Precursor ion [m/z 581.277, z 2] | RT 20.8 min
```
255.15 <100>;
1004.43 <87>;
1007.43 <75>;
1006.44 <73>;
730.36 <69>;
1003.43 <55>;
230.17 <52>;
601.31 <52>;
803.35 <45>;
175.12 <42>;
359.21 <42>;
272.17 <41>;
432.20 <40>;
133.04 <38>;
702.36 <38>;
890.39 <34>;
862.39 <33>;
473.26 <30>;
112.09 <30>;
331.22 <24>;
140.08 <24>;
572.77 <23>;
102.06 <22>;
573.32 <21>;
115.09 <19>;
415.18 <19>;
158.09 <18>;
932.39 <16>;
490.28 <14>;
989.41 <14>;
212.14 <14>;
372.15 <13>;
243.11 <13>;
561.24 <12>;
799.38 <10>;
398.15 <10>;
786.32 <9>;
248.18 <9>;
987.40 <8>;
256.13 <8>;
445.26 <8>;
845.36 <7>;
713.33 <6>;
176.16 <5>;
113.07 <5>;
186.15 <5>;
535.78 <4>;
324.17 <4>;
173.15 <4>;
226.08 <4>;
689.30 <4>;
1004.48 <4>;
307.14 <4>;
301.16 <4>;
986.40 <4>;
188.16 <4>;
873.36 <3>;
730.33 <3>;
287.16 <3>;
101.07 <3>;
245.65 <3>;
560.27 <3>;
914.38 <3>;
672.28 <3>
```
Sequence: (tmt)-ENQEC(cam)PR 0.90
Modifications: a TMT 6/10/11-plex tag on the N-terminus and carbamidomethylation on C5
Molecular formula: C43[13C]4H77N14[15N]O17S
Matched intensity: 64%
Bonds covered: 6 of 6
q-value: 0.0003
From protein: Nestin (NES, P48681)
Residues: 571-577
Precursor neutral mass: 1160.539 Da
Order not shown by the fragments: none
Assignments: Imm-Q = 101.07; Imm-E = 102.06; Imm-R-NH3 = 112.09; Imm-C(cam) = 133.04; y(1)-NH3+ = 158.09; y(1)+ = 175.12; cleaved tag = 230.17; internal NQ = 243.11; y(2)-NH3+ = 255.15; y(2)+ = 272.17; a(1)+ = 331.22; b(1)+ = 359.21; internal NQE = 372.15; y(3)-NH3+ = 415.18; y(3)+ = 432.20; a(2)+ = 445.26; b(2)+ = 473.26; y(4)+ = 561.24; parent-NH3++ = 572.77; a(3)+ = 573.32; b(3)+ = 601.31; y(5)-NH3+ = 672.28; y(5)+ = 689.30; a(4)+ = 702.36; b(4)-NH3+ = 713.33; b(4)+ = 730.36; y(6)-NH3+ = 786.32; y(6)+ = 803.35; a(5)+ = 862.39; b(5)-NH3+ = 873.36; b(5)+ = 890.39

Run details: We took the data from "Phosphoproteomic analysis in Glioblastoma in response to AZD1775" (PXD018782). Taxon: Homo sapiens. The study characterises how the WEE1 inhibitor AZD1775 changes tyrosine and motif-specific serine/threonine phosphorylation in glioblastoma patient-derived xenograft lines. Tumour tissue samples were TMT-labelled and multiplexed, then phosphopeptides were enriched and measured by LC-MS/MS, so each run holds several treatment conditions. Digestion was done with trypsin. Fragmentation was done with HCD.